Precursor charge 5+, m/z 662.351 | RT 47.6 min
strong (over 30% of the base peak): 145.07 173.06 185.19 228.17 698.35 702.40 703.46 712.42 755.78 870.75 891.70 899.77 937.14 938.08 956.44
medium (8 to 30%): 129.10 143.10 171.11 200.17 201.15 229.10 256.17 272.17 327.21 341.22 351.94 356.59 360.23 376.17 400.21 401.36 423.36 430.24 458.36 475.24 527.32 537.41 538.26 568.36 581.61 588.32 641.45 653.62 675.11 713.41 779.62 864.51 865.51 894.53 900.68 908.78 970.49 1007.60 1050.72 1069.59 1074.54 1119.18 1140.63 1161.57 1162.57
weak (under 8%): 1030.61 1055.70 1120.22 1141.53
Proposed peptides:
1. TAVQVLSSGEVHDIVSQKGQDVQTVNIDGRK, confident
Mods: none
Bond coverage: 12 of 30
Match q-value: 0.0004
Measured neutral mass: 3306.719 Da
Residues the ladder does not order: T1-A2, V5-L6, S8-V11, D13-V22, Q23-V25, G29-K31
What each peak is: 360.23 (y3 +GRK); 475.24 (y4 +D); 588.32 (y5 +I); 702.40 (y6 +N); 351.94 (y6++); 1030.61 (y9 +QTV); 1050.72 (y19++); 1119.18 (y20++ +H); 870.75 (y24+++); 899.77 (y25+++ +S); 970.49 (y27+++ +VL); 173.06 (b2 +TA); 272.17 (b3 +V); 400.21 (b4 +Q); 129.10 (y1-H2O); 145.07 (a2); 779.62 (y14++ or y21+++)

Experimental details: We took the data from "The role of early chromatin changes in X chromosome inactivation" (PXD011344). Organism(s): Mus musculus. Sample details: strain: TX1072 female embryonic stem cell line or derived clone; material: embryonic stem cell nuclear extract; extract: anti-FLAG immunoprecipitation, on-bead digest. Proteolysis was carried out with trypsin. Mass spectrometer Orbitrap Fusion, fragmentation HCD. Low-resolution MS/MS; allow 0.5 m/z on fragment masses.